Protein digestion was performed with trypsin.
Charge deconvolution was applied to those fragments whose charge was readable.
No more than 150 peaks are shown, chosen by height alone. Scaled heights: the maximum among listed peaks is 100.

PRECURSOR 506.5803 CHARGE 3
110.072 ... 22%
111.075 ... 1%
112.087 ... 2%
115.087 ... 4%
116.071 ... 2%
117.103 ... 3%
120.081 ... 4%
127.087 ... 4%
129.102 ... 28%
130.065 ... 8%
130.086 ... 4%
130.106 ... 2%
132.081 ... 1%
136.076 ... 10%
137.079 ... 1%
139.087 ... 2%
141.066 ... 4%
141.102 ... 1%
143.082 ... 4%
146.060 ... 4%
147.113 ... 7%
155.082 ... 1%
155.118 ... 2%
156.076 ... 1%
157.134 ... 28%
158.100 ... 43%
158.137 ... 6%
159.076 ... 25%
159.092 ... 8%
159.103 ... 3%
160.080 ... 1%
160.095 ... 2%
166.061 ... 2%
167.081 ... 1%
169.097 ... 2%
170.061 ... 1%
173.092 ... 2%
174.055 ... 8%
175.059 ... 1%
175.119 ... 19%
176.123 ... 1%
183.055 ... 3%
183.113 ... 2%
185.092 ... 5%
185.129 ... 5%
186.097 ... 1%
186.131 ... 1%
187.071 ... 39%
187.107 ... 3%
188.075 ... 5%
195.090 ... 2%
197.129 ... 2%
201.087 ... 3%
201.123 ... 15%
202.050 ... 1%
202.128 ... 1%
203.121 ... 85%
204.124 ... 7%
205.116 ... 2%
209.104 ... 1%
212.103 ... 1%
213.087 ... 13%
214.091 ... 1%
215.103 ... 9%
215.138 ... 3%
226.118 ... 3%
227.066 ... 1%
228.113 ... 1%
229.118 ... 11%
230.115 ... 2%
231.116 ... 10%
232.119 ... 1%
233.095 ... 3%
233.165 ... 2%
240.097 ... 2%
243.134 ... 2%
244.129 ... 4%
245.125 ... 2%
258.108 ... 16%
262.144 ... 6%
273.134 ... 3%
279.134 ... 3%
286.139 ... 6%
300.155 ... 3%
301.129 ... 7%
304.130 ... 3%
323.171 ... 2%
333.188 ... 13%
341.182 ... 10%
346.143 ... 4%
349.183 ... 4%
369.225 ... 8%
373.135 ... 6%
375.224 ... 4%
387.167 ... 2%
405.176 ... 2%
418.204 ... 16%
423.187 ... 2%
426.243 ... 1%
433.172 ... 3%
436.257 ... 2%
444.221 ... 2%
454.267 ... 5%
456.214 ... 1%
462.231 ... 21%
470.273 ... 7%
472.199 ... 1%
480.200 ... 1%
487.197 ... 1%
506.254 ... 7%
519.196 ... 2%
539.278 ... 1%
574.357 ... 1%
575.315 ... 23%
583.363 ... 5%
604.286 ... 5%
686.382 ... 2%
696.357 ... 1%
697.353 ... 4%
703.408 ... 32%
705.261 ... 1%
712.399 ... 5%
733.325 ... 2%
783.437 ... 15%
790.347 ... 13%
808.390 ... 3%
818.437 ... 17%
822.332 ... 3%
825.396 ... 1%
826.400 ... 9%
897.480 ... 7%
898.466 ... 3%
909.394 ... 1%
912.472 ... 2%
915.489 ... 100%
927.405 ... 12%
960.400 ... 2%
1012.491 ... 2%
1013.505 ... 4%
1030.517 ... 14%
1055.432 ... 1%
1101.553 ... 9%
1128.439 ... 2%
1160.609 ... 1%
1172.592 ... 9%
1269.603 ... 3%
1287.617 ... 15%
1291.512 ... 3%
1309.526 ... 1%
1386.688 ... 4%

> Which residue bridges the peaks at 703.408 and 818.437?
Subtraction gives 115.029, which matches the residue mass of aspartate (D) (115.027).

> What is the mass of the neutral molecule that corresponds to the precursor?
With 1.00728 as the proton mass, (m/z − 1.00728) × 3 = 1516.719 Da.

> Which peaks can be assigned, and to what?
| m/z | ion |
|---|---|
| 112.087 | Imm-R-NH3 |
| 115.087 | int. AA-CO |
| 141.066 | int. AS-H2O |
| 143.082 | int. AA |
| 159.076 | int. AS |
| 160.080 | int. AS isotope |
| 173.092 | int. EA-CO |
| 175.119 | y(1) |
| 176.123 | y(1) isotope |
| 185.092 | int. DP-CO |
| 186.097 | int. DP-CO isotope |
| 187.071 | int. DA |
| 187.107 | int. VD-CO |
| 188.075 | int. DA isotope |
| 201.087 | int. EA |
| 203.121 | a(2) |
| 204.124 | a(2) isotope |
| 213.087 | int. DP |
| 214.091 | int. DP isotope |
| 215.103 | int. VD |
| 215.138 | int. IE-CO |
| 231.116 | b(2) |
| 232.119 | b(2) isotope |
| 243.134 | int. IE |
| 244.129 | int. DK |
| 245.125 | y(2)-NH3 |
| 258.108 | int. DAA |
| 286.139 | int. VDA |
| 333.188 | y(3) |
| 341.182 | int. PDK |
| 346.143 | b(3) |
| 373.135 | int. DAAD |
| 444.221 | y(4)-H2O |
| 454.267 | int. PDKI |
| 462.231 | y(4) |
| 575.315 | y(5) |
| 686.382 | y(6)-NH3 |
| 703.408 | y(6) |
| 818.437 | y(7) |
| 897.480 | y(8)-H2O |
| 898.466 | y(8)-NH3 |
| 915.489 | y(8) |
| 1030.517 | y(9) |
| 1101.553 | y(10) |
| 1172.592 | y(11) |
| 1269.603 | y(12)-H2O |
| 1287.617 | y(12) |
| 1386.688 | y(13) |

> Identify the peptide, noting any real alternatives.
MVDAADPDKIEASR
Estimated confidence: 99%